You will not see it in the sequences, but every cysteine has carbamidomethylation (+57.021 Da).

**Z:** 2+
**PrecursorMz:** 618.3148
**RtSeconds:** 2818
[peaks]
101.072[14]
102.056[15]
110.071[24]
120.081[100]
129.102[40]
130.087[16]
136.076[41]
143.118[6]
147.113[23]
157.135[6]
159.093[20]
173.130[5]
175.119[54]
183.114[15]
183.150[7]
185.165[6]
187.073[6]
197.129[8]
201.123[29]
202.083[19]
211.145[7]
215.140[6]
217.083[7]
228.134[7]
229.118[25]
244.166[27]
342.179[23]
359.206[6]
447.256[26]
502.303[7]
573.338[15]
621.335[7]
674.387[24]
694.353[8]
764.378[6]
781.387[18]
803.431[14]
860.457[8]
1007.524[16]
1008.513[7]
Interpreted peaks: 175.119: y(1) +R, 502.303: y(4) +VLD, 573.338: y(5) +A, 674.387: y(6) +T, 803.431: y(7) +E, 860.457: y(8) +G, 1007.524: y(9) +F, 229.118: b(2) +LD, 201.123: a(2), 187.073: internal-GE, 102.056: imm E, 120.081: imm F
ID: LDFGETAVLDR - 99%
Mods: none
Error: -3.5 ppm
Matched intensity: 44%
Cleavages seen: 7 of 10
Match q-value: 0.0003
Source protein: Mitogen-activated protein kinase kinase kinase 5 (Map3k5, O35099)
Location: 142-152
Organism: Mus musculus
Precursor neutral mass: 1234.615 Da
Residues the ladder does not order: L1-D2, V8-D10

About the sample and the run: This sample is of Mus musculus origin. Conditions of this sample: material: brain lysate; extract: RNA pulldown eluate (biotin elution). Proteins were cut into peptides with trypsin. Note that the instrument was Q Exactive HF.